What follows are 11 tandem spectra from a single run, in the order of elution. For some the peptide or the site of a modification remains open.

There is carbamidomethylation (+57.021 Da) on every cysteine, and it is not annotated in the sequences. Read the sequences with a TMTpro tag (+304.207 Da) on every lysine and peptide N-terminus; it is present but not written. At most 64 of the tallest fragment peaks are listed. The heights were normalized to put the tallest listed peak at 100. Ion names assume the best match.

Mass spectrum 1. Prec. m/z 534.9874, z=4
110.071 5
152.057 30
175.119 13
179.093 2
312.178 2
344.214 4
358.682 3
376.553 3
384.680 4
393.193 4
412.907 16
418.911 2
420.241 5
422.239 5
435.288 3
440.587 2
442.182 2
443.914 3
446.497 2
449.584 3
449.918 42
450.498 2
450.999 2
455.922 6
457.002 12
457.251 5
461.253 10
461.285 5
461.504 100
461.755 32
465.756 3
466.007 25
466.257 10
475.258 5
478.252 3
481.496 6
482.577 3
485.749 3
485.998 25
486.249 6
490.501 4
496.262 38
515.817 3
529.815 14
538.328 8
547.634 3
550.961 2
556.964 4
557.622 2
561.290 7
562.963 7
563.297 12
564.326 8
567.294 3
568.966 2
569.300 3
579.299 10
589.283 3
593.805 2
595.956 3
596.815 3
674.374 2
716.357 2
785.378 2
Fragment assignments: 175.119 [y1], 312.178 [y2], 496.262 [y4], 420.241 [b1], 478.252 [y4-H2O], 579.299 [y5-H3PO4], 716.357 [y6-H3PO4], 358.682 [y6-H3PO4++], 442.182 [y7-H3PO4++], 461.285 [b3-H3PO4++], 529.815 [b4-H3PO4++], 110.071 [immonium H]
Assignment: DKS(+79.97)HS(+79.97)HT(+79.97)PSHR
ID confidence: 0.98
Mods: phosphorylation on S3, phosphorylation on S5 and phosphorylation on T7
Intensity explained: 18%
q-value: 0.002
Neutral mass: 2135.920 Da

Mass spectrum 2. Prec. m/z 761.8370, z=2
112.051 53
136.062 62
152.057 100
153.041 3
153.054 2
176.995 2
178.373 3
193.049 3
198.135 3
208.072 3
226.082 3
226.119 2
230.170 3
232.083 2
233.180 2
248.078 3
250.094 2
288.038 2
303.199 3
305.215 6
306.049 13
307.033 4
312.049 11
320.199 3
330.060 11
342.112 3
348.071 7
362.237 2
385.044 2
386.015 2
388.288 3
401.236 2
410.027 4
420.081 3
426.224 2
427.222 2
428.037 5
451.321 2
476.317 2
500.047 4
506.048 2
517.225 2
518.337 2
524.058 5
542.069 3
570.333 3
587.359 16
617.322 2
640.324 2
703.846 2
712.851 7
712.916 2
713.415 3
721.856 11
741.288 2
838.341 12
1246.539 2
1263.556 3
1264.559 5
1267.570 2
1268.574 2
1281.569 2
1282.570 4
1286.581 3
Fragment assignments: 342.112 [y2], 741.288 [y6], 838.341 [y7], 362.237 [b1], 518.337 [b2], 587.359 [b3-H3PO4], 712.851 [prec-H3PO4++], 305.215 [intact tag]
Assignment: GRS(+79.97)PPQSSCY
ID confidence: 0.55
Neutral mass: 1521.659 Da

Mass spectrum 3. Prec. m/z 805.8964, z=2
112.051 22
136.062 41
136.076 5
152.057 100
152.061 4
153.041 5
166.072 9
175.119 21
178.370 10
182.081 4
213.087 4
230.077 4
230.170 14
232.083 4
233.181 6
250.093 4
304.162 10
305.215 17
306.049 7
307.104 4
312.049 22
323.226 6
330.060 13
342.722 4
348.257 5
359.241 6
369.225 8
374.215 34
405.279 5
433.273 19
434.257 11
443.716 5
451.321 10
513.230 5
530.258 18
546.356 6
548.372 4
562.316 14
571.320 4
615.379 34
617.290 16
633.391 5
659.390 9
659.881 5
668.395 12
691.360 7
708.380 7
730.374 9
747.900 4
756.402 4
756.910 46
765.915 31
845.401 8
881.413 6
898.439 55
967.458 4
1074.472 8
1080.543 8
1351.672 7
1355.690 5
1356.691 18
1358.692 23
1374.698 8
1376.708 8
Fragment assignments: 175.119 [y1], 374.215 [y4], 898.439 [y9], 433.273 [b1], 546.356 [b2], 881.413 [y9-NH3], 967.458 [y10-H3PO4], 1080.543 [y11-H3PO4], 615.379 [b3-H3PO4], 405.279 [a1], 756.910 [prec-H3PO4++], 305.215 [intact tag]
Assignment: QLS(+79.97)PPNTDAGAR
ID confidence: 0.75
Neutral mass: 1609.778 Da

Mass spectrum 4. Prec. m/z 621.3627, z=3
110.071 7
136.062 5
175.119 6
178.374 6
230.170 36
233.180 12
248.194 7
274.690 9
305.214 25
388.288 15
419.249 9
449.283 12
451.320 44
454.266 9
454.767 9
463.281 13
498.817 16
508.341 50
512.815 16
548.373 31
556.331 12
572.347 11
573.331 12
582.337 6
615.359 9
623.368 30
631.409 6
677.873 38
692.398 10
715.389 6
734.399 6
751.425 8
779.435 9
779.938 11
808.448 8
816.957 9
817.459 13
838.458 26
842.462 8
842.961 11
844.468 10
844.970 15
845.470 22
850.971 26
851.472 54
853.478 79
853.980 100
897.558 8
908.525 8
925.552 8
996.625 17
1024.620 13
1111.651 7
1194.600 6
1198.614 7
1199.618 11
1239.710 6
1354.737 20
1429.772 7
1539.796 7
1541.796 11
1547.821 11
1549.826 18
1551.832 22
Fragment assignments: 451.320 [y1], 508.341 [y2], 623.368 [y3], 751.425 [y4], 838.458 [y5], 925.552 [b6], 463.281 [b6++], 1024.620 [b7], 512.815 [b7++], 1111.651 [b8], 556.331 [b8++], 1239.710 [b9], 1354.737 [b10], 677.873 [b10++], 734.399 [y4-NH3], 419.249 [b5-NH3++], 908.525 [b6-NH3], 454.767 [b6-NH3++], 897.558 [a6], 996.625 [a7], 615.359 [prec-H2O+++], 305.214 [intact tag]
Assignment: S(-18.01)RPLNAVSQDGK
ID confidence: 0.80
Neutral mass: 1861.066 Da

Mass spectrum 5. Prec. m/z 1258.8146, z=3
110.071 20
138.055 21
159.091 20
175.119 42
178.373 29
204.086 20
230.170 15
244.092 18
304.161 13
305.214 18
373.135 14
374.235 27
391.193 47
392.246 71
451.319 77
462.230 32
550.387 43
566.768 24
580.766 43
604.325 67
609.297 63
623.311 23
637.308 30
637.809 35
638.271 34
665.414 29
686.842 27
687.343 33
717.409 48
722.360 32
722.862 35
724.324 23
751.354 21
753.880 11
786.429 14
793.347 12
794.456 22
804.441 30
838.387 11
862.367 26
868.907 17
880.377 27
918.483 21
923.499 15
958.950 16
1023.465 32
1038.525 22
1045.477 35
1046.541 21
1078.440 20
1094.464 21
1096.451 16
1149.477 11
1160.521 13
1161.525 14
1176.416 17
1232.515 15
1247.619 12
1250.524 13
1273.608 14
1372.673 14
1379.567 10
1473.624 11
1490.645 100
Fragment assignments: 175.119 [y1], 304.161 [y2], 391.193 [y3], 462.230 [y4], 609.297 [y5], 724.324 [y6], 392.246 [b1], 604.325 [b3], 717.409 [b4], 804.441 [b5], 918.483 [b6], 1046.541 [b7], 1247.619 [b9], 793.347 [y7-H3PO4], 880.377 [y8-H3PO4], 1176.416 [y10-H3PO4], 786.429 [b5-H2O], 373.135 [internal NEE], 159.091 [immonium W], 305.214 [intact tag]
Assignment: SPDLSNQNSDQANEEWET(+79.97)AS(+79.97)ESS(+79.97)DFASER
ID confidence: 0.80
Other candidates: SPDLSNQNSDQANEEWET(+79.97)AS(+79.97)ES(+79.97)SDFASER - 0.10
Same sequence; the site is what is uncertain.
Neutral mass: 3773.422 Da

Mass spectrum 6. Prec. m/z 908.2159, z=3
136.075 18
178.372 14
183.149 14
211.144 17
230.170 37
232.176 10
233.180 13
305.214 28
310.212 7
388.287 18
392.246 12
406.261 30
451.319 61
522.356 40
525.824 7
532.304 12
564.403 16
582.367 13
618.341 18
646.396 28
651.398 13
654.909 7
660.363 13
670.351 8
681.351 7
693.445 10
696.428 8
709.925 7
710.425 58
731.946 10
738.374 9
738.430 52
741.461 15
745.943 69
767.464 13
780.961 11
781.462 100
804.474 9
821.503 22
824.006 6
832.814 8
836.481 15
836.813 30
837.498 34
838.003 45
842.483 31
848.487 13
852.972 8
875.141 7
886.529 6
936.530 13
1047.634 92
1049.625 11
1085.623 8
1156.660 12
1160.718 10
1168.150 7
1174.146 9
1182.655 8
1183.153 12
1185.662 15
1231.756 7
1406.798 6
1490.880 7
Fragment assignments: 451.319 [y1], 522.356 [y2], 651.398 [y3], 738.430 [y4], 837.498 [y5], 1047.634 [y7], 1160.718 [y8], 1231.756 [y9], 406.261 [b1], 618.341 [b3], 525.824 [b4++], 582.367 [b5++], 646.396 [b6++], 710.425 [b7++], 1490.880 [b8], 745.943 [b8++], 781.462 [b9++], 838.003 [b10++], 886.529 [b11++], 183.149 [internal LP-CO], 211.144 [internal LP], 310.212 [internal PIV], 305.214 [intact tag]
Assignment: TPDKLQQAALPIVSEAK via the M+1 peak
ID confidence: 0.99
Mods: only the fixed ones
Intensity explained: 59%
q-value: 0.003
Neutral mass: 2721.626 Da (M+1 peak)

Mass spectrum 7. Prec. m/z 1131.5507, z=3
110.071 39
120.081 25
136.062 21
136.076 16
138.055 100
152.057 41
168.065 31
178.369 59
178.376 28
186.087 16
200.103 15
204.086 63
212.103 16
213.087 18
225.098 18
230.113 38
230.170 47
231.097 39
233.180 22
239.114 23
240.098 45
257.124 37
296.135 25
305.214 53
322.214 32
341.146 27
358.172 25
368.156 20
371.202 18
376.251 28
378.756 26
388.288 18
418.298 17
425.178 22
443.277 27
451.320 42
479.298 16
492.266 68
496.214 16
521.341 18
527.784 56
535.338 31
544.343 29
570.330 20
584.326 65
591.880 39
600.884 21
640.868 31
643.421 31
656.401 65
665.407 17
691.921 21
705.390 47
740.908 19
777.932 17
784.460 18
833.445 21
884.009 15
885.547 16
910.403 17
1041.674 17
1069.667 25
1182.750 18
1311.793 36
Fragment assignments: 418.298 [b1], 371.202 [b3++], 492.266 [b5++], 527.784 [b6++], 584.326 [b7++], 640.868 [b8++], 705.390 [b9++], 740.908 [b10++], 833.445 [b12++], 230.113 [y2-H2O], 231.097 [y2-NH3], 358.172 [y3-H2O], 643.421 [b3-H3PO4], 322.214 [b3-H3PO4++], 378.756 [b4-H3PO4++], 885.547 [b5-H3PO4], 443.277 [b5-H3PO4++], 1069.667 [b7-H3PO4], 535.338 [b7-H3PO4++], 1182.750 [b8-H3PO4], 591.880 [b8-H3PO4++], 1311.793 [b9-H3PO4], 656.401 [b9-H3PO4++], 691.921 [b10-H3PO4++], 784.460 [b12-H3PO4++], 884.009 [b14-H3PO4++], 186.087 [internal GQ], 200.103 [internal QA], 225.098 [internal SH], 257.124 [internal QQ], 296.135 [internal ASH], 425.178 [internal SHAE], 110.071 [immonium H], 305.214 [intact tag]
Assignment: IRS(+79.97)IEALLEAGQAQDTQASHAEANQQQT
ID confidence: 0.90
Mods: phosphorylation on S3
Intensity explained: 55%
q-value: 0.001
Neutral mass: 3391.630 Da
Peptide ends: one end was not made by the enzyme

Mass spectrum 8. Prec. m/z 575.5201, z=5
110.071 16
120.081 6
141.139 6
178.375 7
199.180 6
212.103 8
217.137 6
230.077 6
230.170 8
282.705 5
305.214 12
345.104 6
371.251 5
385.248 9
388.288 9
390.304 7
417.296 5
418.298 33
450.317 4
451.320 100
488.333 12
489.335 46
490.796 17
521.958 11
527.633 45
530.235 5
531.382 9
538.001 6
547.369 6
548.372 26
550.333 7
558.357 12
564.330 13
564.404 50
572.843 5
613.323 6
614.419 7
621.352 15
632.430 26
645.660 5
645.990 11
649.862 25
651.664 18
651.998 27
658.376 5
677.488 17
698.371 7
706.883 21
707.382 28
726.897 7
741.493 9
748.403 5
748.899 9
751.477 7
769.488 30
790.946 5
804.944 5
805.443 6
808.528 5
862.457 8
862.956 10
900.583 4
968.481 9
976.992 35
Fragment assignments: 451.320 [y1], 564.404 [y2], 282.705 [y2++], 677.488 [y3], 808.528 [y4], 418.298 [b1], 531.382 [b2], 632.430 [b3], 769.488 [b4], 385.248 [b4++], 490.796 [b6++], 564.330 [b7++], 621.352 [b8++], 649.862 [b9++], 706.883 [b10++], 748.403 [b11++], 804.944 [b12++], 862.457 [b13++], 976.992 [b15++], 614.419 [b3-H2O], 751.477 [b4-H2O], 698.371 [b10-NH3++], 968.481 [b15-NH3++], 390.304 [a1], 741.493 [a4], 212.103 [internal PN], 230.077 [internal DN], 345.104 [internal DND], 530.235 [internal PNFNG], 110.071 [immonium H], 120.081 [immonium F], 305.214 [intact tag], 707.382 [b10++ M+1], 805.443 [b12++ M+1], 862.956 [b13++ M+1]
Assignment: IITHPNFNGNT(-18.01)LDNDIMLIK
ID confidence: 0.90
Mods: dehydration on T11
Intensity explained: 64%
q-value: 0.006
Neutral mass: 2872.564 Da

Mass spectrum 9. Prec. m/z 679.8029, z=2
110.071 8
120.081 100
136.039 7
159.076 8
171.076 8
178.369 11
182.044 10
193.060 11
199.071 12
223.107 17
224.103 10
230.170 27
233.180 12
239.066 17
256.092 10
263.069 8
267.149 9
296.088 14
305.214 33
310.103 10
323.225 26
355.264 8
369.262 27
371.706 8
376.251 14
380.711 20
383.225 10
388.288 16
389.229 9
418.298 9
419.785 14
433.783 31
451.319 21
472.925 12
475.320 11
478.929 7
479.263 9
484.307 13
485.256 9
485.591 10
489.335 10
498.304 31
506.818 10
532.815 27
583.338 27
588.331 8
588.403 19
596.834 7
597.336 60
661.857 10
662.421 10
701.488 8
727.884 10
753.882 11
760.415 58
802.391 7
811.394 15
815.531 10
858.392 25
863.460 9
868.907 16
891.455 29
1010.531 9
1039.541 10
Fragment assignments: 223.107 [y2], 376.251 [b1], 489.335 [b2], 858.392 [b5], 760.415 [b5-H3PO4], 891.455 [b6-H3PO4], 120.081 [immonium F], 305.214 [intact tag]
Assignment: AISS(+79.97)DMFFG
ID confidence: 0.60
Other candidates: AIS(+79.97)SDMFFG - 0.40
Same sequence; the site is what is uncertain.
Neutral mass: 1357.591 Da

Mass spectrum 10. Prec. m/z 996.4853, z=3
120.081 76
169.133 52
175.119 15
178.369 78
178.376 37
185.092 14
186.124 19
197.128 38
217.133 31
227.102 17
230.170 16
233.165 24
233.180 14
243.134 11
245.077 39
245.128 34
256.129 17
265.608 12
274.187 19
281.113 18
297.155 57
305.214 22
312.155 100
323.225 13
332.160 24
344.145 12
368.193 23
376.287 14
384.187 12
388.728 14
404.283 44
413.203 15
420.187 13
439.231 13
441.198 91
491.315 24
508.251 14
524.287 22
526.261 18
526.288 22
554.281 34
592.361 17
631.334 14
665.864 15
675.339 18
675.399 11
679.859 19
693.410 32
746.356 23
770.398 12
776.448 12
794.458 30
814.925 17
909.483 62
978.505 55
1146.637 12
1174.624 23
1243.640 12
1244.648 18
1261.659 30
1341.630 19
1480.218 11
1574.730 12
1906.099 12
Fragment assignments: 746.356 [y7], 404.283 [b1], 491.315 [b2], 592.361 [b3], 693.410 [b4], 794.458 [b5], 909.483 [b6], 675.399 [b4-H2O], 776.448 [b5-H2O], 978.505 [b7-H3PO4], 1174.624 [b9-H3PO4], 1261.659 [b10-H3PO4], 1341.630 [b10-H2O], 376.287 [a1], 256.129 [internal SPA], 297.155 [internal PAQ], 312.155 [internal PVD], 332.160 [internal SPF], 344.145 [internal VDE], 368.193 [internal PAQA], 384.187 [internal SPAQ], 439.231 [internal PAQAA], 441.198 [internal PVDE], 526.261 [internal PAQAAS], 554.281 [internal PVDEL], 120.081 [immonium F], 305.214 [intact tag]
Assignment: VSTTTDS(+79.97)PVSPAQAASPFIPVDELSS
ID confidence: 0.80
Other candidates: VSTTTDSPVS(+79.97)PAQAASPFIPVDELSS - 0.05
Same sequence; the site is what is uncertain.
Neutral mass: 2986.434 Da

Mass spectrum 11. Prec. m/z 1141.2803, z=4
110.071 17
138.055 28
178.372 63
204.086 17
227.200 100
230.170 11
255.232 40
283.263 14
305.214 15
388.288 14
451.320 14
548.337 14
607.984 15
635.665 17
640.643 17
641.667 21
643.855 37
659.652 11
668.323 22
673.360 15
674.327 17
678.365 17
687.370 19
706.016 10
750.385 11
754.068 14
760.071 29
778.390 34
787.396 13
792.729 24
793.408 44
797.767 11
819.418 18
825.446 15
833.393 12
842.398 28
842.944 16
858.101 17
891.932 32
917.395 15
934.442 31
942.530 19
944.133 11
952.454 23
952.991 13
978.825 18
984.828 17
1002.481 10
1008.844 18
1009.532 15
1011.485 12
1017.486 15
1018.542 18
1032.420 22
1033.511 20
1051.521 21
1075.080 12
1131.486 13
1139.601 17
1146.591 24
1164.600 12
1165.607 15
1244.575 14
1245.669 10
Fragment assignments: 778.390 [b5], 842.398 [b13++], 891.932 [b14++], 640.643 [b15+++], 674.327 [b16+++], 792.729 [b19+++], 1017.486 [b25+++], 917.395 [y5-H3PO4], 1032.420 [y6-H3PO4], 1131.486 [y7-H3PO4], 1244.575 [y8-H3PO4], 643.855 [b10-H3PO4++], 687.370 [b11-H3PO4++], 793.408 [b13-H3PO4++], 833.393 [b13-H2O++], 842.944 [b14-H3PO4++], 1002.481 [b16-NH3++], 1018.542 [b17-H3PO4++], 1075.080 [b18-H3PO4++], 1139.601 [b19-H3PO4++], 110.071 [immonium H], 305.214 [intact tag]
Assignment: GEATDLLRGS(+79.97)SPDVHTLLEITEESDAVLVDKS(+79.97)DS(+79.97)D
ID confidence: 0.55
Other candidates: GEATDLLRGSS(+79.97)PDVHTLLEITEESDAVLVDKS(+79.97)DS(+79.97)D - 0.20
Same sequence; the site is what is uncertain.
Neutral mass: 4561.092 Da

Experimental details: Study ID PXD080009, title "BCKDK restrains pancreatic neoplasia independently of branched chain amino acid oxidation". Taxon: Mus musculus. Sample conditions: material: pancreas tissue; extract: phosphopeptide enrichment (Fe-NTA). Enzyme used for proteolysis: trypsin. The spectra come from Orbitrap Fusion Lumos, and fragmentation was by HCD.